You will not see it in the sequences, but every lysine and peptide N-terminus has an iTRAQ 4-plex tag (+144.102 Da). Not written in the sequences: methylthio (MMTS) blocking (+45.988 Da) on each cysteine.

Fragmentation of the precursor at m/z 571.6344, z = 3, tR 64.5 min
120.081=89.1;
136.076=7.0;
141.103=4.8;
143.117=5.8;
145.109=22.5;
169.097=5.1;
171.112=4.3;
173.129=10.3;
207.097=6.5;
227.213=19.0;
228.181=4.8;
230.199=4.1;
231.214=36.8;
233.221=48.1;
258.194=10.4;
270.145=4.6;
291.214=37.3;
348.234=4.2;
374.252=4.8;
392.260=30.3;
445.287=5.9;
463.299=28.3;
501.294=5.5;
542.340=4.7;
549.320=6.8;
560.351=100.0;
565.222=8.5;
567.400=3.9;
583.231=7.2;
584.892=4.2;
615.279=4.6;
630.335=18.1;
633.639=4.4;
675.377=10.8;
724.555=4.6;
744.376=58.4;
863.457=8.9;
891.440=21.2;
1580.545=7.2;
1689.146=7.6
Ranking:
#1 LWGENFFDPATK	0.99
Modified residues: only the fixed ones
Bond coverage: 10 of 11
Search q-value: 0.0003
Observed mass: 1711.881 Da
Peaks accounted for: y1 +K 291.214, y2 +T 392.260, y3 +A 463.299, y4 +P 560.351, y5 +D 675.377, b1 +L 258.194, b3 +WG 501.294, b4 +E 630.335, b5 +N 744.376, b6 +F 891.440, y2-H2O 374.252, y3-H2O 445.287, y4-H2O 542.340, a1 230.199, int(PA-CO) 141.103, int(PA) 169.097, int(PAT) 270.145, imm F 120.081, cleaved tag 145.109

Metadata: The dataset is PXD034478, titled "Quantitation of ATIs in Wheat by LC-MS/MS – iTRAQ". Organisms in this study: Triticum aestivum and Triticum turgidum subsp. durum. Conditions of this sample: material: wholemeal flour (grain); extract: total extractable protein (50% 1-propanol, Tris-HCl, DTT), tryptic peptides; itraq mix: control cultivar (114, 116) and ATI-silenced line (115, 117). Protease for the digest: trypsin. Recorded on Q Exactive HF.